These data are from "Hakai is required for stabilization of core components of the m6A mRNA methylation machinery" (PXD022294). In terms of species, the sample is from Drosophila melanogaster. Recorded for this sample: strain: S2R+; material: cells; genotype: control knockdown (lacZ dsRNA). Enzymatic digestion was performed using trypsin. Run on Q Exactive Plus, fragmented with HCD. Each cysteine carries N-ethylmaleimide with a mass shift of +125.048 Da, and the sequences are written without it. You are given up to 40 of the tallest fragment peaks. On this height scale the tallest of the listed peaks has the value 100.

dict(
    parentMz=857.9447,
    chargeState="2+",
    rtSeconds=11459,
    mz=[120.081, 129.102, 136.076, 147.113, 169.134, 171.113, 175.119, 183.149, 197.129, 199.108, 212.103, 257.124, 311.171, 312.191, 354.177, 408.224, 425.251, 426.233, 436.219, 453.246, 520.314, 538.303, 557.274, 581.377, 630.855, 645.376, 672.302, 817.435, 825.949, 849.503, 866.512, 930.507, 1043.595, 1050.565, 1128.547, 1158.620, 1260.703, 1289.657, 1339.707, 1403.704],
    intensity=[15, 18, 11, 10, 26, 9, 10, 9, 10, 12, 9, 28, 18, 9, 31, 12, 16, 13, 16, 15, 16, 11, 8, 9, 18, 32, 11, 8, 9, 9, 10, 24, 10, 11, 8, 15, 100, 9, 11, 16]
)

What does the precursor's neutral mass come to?
The expression (m/z − 1.00728) × 2 evaluates to 1713.875 Da.

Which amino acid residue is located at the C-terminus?
Residue: arginine (R).

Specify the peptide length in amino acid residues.
A total of 15 residues.

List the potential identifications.
TPINMDLGEVPIM[Oxidation]LR
Probability: 99%

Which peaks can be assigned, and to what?
171.113 a2 | 175.119 y1 | 199.108 b2 | 312.191 b3 | 408.224 b4-H2O | 426.233 b4 | 557.274 b5 | 581.377 y5-CH4SO | 645.376 y5 | 672.302 b6 | 825.949 precursor-CH4SO++ | 866.512 y8-CH4SO | 930.507 y8 | 1043.595 y9 | 1158.620 y10 | 1289.657 y11 | 1339.707 y12-CH4SO | 1403.704 y12

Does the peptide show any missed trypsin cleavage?
None present.

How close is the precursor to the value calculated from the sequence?
Computed m/z 857.9470, giving -2.6 ppm error.